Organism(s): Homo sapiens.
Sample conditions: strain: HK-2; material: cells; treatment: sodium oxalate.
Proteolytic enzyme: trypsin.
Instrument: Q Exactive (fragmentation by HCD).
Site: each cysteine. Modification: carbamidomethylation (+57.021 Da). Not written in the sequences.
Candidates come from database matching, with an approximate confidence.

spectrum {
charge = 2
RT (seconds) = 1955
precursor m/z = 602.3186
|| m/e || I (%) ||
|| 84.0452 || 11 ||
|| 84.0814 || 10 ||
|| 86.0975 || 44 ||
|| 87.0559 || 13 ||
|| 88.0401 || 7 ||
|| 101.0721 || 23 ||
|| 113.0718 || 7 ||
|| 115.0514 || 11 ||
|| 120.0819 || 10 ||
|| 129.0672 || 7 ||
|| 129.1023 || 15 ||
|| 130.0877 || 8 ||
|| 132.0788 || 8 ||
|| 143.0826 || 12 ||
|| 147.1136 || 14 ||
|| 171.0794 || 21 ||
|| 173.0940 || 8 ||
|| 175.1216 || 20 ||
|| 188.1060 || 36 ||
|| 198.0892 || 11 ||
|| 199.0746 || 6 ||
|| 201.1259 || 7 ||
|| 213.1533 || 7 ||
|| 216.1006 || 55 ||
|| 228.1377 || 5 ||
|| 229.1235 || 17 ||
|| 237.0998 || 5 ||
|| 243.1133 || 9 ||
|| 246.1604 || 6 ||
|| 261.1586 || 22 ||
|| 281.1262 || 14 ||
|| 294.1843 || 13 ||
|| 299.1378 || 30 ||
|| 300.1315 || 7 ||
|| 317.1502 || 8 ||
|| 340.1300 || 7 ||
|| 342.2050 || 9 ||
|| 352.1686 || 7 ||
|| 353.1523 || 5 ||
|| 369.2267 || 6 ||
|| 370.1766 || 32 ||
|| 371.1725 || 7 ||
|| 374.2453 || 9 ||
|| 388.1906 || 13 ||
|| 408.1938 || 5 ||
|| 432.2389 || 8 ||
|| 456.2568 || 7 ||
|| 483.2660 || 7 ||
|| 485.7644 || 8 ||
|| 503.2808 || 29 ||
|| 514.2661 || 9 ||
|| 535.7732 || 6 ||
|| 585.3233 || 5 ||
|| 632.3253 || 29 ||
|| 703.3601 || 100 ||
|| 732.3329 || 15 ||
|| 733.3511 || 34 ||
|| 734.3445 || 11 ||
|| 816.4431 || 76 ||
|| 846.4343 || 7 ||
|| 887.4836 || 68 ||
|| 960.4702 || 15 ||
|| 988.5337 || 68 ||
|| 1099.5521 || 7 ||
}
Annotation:
y6: 703.36
y7: 816.44
y8: 887.48
y9: 988.53
b2: 216.10
imm L/I: 86.10
a2: 188.11
b4-H2O: 370.18
b3-H2O: 299.14
y5: 632.33
y4: 503.28
y1: 175.12
a1: 87.06
b4: 388.19
imm E-H2O: 84.05
b2-H2O: 198.09
y3: 432.24
internal-TA: 173.09
b3: 317.15
y9-H2O^2: 485.76
b5-H2O: 483.27
b2-NH3: 199.07
y2: 246.16
ID: NTTAIAEAWAR
Confidence: 0.99
Monoisotopic mass: 1202.6044 Da | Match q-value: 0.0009 | Measured neutral mass: 1202.623 Da | Order not fixed by the main ion series: N1-T2